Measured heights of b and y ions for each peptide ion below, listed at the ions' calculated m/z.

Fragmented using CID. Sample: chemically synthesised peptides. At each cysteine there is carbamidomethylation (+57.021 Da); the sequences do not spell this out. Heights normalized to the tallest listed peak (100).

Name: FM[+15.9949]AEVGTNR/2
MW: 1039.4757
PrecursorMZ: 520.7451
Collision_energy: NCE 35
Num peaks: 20
175.119 1 y1
224.119 1 y4^2
273.653 1 y5^2
289.162 2 y2
295.111 29 b2
338.175 1 y6^2
366.148 10 b3
373.693 1 y7^2
390.210 4 y3
447.211 51 y8^2
447.231 51 y4
495.191 15 b4
546.299 29 y5
594.259 13 b5
651.281 2 b6
675.342 20 y6
746.379 100 y7
752.328 1 b7
866.371 1 b8
893.415 2 y8

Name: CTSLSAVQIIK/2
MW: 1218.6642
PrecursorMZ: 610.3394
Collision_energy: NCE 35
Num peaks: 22
260.197 13 y2
262.086 29 b2
336.226 1 y6^2
349.118 12 b3
373.281 15 y3
436.284 2 y8^2
462.202 8 b4
479.800 1 y9^2
501.340 35 y4
530.324 3 y10^2
549.234 9 b5
600.408 46 y5
620.271 4 b6
671.445 38 y6
719.339 9 b7
758.477 100 y7
847.398 7 b8
871.561 35 y8
958.593 98 y9
960.482 17 b9
1059.641 1 y10
1073.566 20 b10

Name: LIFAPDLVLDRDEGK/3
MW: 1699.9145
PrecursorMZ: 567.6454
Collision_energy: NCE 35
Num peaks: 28
167.092 1 y3^2
204.134 1 y2
227.175 13 b2
302.656 1 y5^2
333.177 1 y3
360.170 1 y6^2
374.244 2 b3
445.281 2 b4
448.204 1 y4
522.788 1 y9^2
542.334 1 b5
580.301 1 y10^2
604.305 1 y5
628.828 5 y11^2
657.361 1 b6
664.346 5 y12^2
684.880 1 b12^2
719.332 1 y6
737.880 100 y13^2
749.401 1 b13^2
770.445 1 b7
794.422 3 y14^2
832.416 1 y7
869.513 1 b8
931.484 1 y8
982.597 1 b9
1044.568 1 y9
1256.648 1 y11

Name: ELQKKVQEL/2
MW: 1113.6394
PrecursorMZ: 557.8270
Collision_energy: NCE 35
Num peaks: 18
243.134 59 b2
261.145 11 y2
371.193 49 b3
372.734 4 y6^2
389.203 15 y3
436.764 34 y7^2
488.271 9 y4
492.280 100 b8^2
493.306 95 y8^2
499.287 6 b4
616.366 59 y5
627.382 14 b5
726.451 38 b6
744.461 70 y6
854.509 44 b7
872.520 26 y7
983.552 2 b8
985.604 1 y8

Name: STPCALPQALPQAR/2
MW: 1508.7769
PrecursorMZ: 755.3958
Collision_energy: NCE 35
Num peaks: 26
246.156 1 y2
374.215 1 y3
392.227 1 y7^2
446.170 1 b4
471.267 32 y4
497.296 1 y9^2
517.208 2 b5
532.814 1 y10^2
584.352 6 y5
630.292 12 b6
655.389 2 y6
661.356 100 y12^2
711.880 1 y13^2
727.344 1 b7
783.447 1 y7
855.403 1 b8
880.500 59 y8
926.440 3 b9
993.584 7 y9
1039.524 19 b10
1064.621 3 y10
1136.577 1 b11
1224.652 1 y11
1264.635 1 b12
1321.704 1 y12
1335.673 1 b13

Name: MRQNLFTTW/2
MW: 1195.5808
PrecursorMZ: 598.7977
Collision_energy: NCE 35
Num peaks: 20
205.097 46 y1
288.149 10 b2
306.145 60 y2
322.171 1 b5^2
395.705 1 b6^2
407.193 35 y3
416.207 3 b3
446.229 5 b7^2
496.753 31 b8^2
530.250 8 b4
533.277 3 y8^2
554.261 60 y4
643.334 90 b5
667.345 4 y5
781.388 2 y6
790.403 100 b6
891.451 76 b7
909.446 5 y7
992.498 99 b8
1065.548 1 y8

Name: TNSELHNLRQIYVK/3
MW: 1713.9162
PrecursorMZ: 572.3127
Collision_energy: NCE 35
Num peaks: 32
205.126 1 y3^2
216.098 6 b2
246.181 1 y2
303.130 1 b3
403.748 1 y6^2
409.245 2 y3
432.173 1 b4
455.225 1 b8^2
460.290 1 y7^2
517.311 4 y8^2
522.329 1 y4
533.275 6 b9^2
545.257 1 b5
585.841 11 y9^2
597.305 1 b10^2
642.383 22 y10^2
650.387 1 y5
653.847 3 b11^2
682.315 1 b6
706.904 23 y11^2
735.378 8 b12^2
750.420 100 y12^2
784.913 12 b13^2
796.358 1 b7
806.488 1 y6
807.442 9 y13^2
909.442 1 b8
919.572 1 y7
1033.615 1 y8
1065.544 1 b9
1170.674 1 y9
1193.602 1 b10

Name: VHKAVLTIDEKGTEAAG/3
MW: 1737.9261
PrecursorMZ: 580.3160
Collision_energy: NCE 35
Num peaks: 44
183.118 1 b3^2
218.114 1 y3
237.135 2 b2
268.171 1 b5^2
317.164 1 y7^2
324.713 2 b6^2
347.156 1 y4
365.230 1 b3
375.237 3 b7^2
381.685 1 y8^2
431.779 14 b8^2
436.267 1 b4
439.199 1 y9^2
448.204 1 y5
489.293 10 b9^2
495.741 2 y10^2
505.225 3 y6
535.335 3 b5
546.264 19 y11^2
553.814 4 b10^2
602.806 1 y12^2
617.861 7 b11^2
633.320 2 y7
646.372 2 b12^2
648.419 5 b6
652.341 1 y13^2
687.859 2 y14^2
696.896 4 b13^2
749.467 4 b7
751.907 3 y15^2
761.417 23 b14^2
762.363 7 y8
796.936 100 b15^2
820.436 1 y16^2
832.454 3 b16^2
862.551 2 b8
877.390 12 y9
977.578 1 b9
990.474 2 y10
1091.521 1 y11
1106.620 1 b10
1204.606 1 y12
1234.715 1 b11
1374.711 1 y14

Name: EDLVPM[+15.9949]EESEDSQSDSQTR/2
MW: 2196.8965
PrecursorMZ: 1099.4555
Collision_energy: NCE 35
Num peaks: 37
358.161 1 b3
404.225 1 y3
457.229 2 b4
491.257 3 y4
512.221 1 y9^2
554.282 1 b5
606.284 1 y5
684.779 1 y12^2
693.316 4 y6
701.317 1 b6
749.300 1 y13^2
821.375 1 y7
822.818 1 y14^2
830.360 1 b7
871.344 100 y15^2
908.407 5 y8
920.879 7 y16^2
959.403 1 b8
977.421 1 y17^2
1023.434 4 y9
1034.934 1 y18^2
1046.435 1 b9
1152.476 2 y10
1175.477 1 b10
1239.508 5 y11
1290.504 1 b11
1368.551 2 y12
1377.536 1 b12
1497.594 2 y13
1505.595 1 b13
1592.627 1 b14
1644.629 1 y14
1707.654 1 b15
1741.682 21 y15
1794.686 1 b16
1840.750 1 y16
1922.744 1 b17

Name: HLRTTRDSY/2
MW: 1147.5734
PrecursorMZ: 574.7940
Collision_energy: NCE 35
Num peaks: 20
182.081 33 y1
251.150 8 b2
269.113 67 y2
305.177 1 b5^2
321.148 2 y5^2
383.228 2 b6^2
384.140 4 y3
407.251 10 b3
440.741 14 b7^2
449.723 2 y7^2
484.257 80 b8^2
506.265 2 y8^2
508.299 11 b4
540.241 2 y4
609.347 2 b5
641.289 1 y5
742.337 2 y6
880.475 100 b7
898.438 1 y7
967.507 46 b8

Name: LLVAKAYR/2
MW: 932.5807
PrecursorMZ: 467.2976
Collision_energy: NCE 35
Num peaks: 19
175.119 3 y1
227.175 37 b2
263.192 1 b5^2
269.161 6 y4^2
304.679 7 y5^2
326.244 13 b3
338.182 6 y2
354.214 100 y6^2
380.242 1 b7^2
397.281 5 b4
409.219 31 y3
410.756 37 y7^2
525.376 1 b5
537.314 35 y4
596.413 3 b6
608.352 69 y5
707.420 70 y6
759.476 2 b7
820.504 2 y7

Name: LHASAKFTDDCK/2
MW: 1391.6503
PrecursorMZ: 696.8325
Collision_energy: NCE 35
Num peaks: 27
251.150 34 b2
307.143 30 y2
322.187 15 b3
409.219 32 b4
422.170 20 y3
428.737 1 b8^2
457.208 2 y7^2
480.257 15 b5
486.251 2 b9^2
536.242 2 y9^2
537.197 6 y4
543.764 5 b10^2
571.761 19 y10^2
608.352 21 b6
623.780 5 b11^2
638.245 41 y5
640.290 17 y11^2
755.420 7 b7
785.313 16 y6
856.468 3 b8
913.408 5 y7
971.495 42 b9
984.445 24 y8
1071.478 22 y9
1086.521 100 b10
1142.515 84 y10
1246.552 21 b11